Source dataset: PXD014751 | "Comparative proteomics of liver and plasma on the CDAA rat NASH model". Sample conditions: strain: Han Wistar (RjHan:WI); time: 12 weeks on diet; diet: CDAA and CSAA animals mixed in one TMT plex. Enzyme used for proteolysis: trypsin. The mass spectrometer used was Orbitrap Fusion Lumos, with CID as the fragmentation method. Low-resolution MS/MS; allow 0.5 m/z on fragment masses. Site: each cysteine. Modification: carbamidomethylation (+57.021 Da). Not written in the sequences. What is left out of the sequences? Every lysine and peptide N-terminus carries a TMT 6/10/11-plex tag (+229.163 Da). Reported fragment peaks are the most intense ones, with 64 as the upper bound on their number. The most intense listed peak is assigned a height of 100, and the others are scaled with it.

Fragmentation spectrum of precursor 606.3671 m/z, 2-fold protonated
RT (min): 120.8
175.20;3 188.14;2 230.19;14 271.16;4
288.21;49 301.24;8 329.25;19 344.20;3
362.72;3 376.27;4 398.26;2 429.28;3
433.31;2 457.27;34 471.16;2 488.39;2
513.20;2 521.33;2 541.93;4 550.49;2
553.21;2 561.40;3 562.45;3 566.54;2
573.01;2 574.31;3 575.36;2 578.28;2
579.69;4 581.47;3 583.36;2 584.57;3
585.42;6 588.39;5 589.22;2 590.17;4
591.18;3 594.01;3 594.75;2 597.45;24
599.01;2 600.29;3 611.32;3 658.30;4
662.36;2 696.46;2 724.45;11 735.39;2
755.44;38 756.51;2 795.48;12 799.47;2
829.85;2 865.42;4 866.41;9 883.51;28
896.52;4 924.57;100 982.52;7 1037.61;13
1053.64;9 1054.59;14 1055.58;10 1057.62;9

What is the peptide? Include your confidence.
  VQPGLAELR	very strong, 99%

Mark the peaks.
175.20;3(y1) 188.14;2(unknown) 230.19;14(unknown) 271.16;4(y2-NH3)
288.21;49(y2) 301.24;8(a1) 329.25;19(b1) 344.20;3(unknown)
362.72;3(unknown) 376.27;4(unknown) 398.26;2(unknown) 429.28;3(a2)
433.31;2(unknown) 457.27;34(b2) 471.16;2(unknown) 488.39;2(unknown)
513.20;2(unknown) 521.33;2(unknown) 541.93;4(unknown) 550.49;2(unknown)
553.21;2(unknown) 561.40;3(unknown) 562.45;3(unknown) 566.54;2(unknown)
573.01;2(unknown) 574.31;3(unknown) 575.36;2(unknown) 578.28;2(unknown)
579.69;4(unknown) 581.47;3(unknown) 583.36;2(unknown) 584.57;3(unknown)
585.42;6(unknown) 588.39;5(unknown) 589.22;2(unknown) 590.17;4(unknown)
591.18;3(unknown) 594.01;3(unknown) 594.75;2(unknown) 597.45;24(parent-H2O++)
599.01;2(unknown) 600.29;3(unknown) 611.32;3(b4) 658.30;4(y6)
662.36;2(unknown) 696.46;2(unknown) 724.45;11(b5) 735.39;2(unknown)
755.44;38(y7) 756.51;2(y7 isotope) 795.48;12(b6) 799.47;2(unknown)
829.85;2(unknown) 865.42;4(y8-H2O) 866.41;9(y8-NH3) 883.51;28(y8)
896.52;4(a7) 924.57;100(b7) 982.52;7(unknown) 1037.61;13(b8)
1053.64;9(unknown) 1054.59;14(unknown) 1055.58;10(unknown) 1057.62;9(unknown)

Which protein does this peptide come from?
Alpha-tocopherol transfer protein (Ttpa, P41034), residues 24 to 32.